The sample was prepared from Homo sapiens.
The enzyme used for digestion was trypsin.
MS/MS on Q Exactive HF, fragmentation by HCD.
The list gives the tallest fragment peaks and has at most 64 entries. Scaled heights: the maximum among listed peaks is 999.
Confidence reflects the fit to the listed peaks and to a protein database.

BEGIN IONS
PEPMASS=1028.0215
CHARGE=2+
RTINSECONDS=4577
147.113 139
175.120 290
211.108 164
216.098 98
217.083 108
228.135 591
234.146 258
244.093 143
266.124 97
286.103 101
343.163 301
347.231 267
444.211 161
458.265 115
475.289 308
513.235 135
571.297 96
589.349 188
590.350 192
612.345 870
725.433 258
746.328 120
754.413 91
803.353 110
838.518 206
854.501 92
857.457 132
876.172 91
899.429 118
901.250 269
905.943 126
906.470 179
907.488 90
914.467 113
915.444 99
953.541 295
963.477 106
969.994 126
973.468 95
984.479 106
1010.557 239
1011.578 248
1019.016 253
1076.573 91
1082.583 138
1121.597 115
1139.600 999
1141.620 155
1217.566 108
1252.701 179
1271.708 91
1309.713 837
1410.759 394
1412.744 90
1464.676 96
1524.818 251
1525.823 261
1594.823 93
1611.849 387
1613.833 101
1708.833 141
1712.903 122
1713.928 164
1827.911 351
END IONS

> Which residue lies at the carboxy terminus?
K (lysine).

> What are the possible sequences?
{"VQDTSNTGLGEDIIHQLSK": 0.99}

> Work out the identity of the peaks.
{"147.113": "y1", "234.146": "y2", "347.231": "y3", "475.289": "y4", "612.345": "y5", "725.433": "y6", "838.518": "y7", "953.541": "y8", "1082.583": "y9", "1139.600": "y10", "1252.701": "y11", "1309.713": "y12", "1410.759": "y13", "1524.818": "y14", "1611.849": "y15", "1712.903": "y16", "1827.911": "y17", "914.467": "y17^2+", "228.135": "b2", "343.163": "b3", "444.211": "b4", "746.328": "b7", "803.353": "b8", "973.468": "b10", "1708.833": "b16", "458.265": "y4-NH3", "1121.597": "y10-H2O", "1594.823": "y15-NH3", "905.943": "y17-NH3^2+", "211.108": "b2-NH3", "513.235": "b5-H2O", "1019.016": "p-H2O^2+", "216.098": "int(NT)", "217.083": "int(DT)", "244.093": "int(QD)", "266.124": "int(HQ)", "1525.823": "y14 isotope"}

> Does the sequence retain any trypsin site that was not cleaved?
No site was missed.

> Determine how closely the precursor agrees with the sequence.
The theoretical value, m/z 1028.0213, yields a relative error of +0.2 ppm.